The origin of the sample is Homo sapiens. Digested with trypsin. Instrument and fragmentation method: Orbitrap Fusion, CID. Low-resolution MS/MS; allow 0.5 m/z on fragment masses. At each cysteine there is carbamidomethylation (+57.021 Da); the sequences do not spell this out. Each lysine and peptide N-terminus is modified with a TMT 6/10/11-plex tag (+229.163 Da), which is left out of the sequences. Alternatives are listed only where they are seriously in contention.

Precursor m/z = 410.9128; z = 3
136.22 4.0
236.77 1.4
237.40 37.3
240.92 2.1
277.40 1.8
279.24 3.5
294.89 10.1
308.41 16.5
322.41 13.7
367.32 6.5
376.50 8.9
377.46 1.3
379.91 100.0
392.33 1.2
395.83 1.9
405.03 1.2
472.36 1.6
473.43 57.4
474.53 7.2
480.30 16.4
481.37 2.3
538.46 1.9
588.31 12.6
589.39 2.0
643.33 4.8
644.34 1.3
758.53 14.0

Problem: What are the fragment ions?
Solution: {"y1+": 376.50, "b4-H2O++": 322.41, "y2++ or b2++": 237.40, "y5++ or b5++": 379.91, "y2+ or b2+": 473.43, "y5+ or b5+": 758.53, "y1+ isotope": 377.46}

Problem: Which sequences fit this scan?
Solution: GWSTPPK (prob. 95%)

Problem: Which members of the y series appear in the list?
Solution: y1.

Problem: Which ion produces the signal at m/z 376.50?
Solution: The ion observed at m/z 376.50 is y1+. It represents the last residue (K), charge 1+.

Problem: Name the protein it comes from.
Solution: Complement factor H-related protein 1 (CFHR1, Q03591), residues 133 to 139; number of other genes with the same peptide: 1.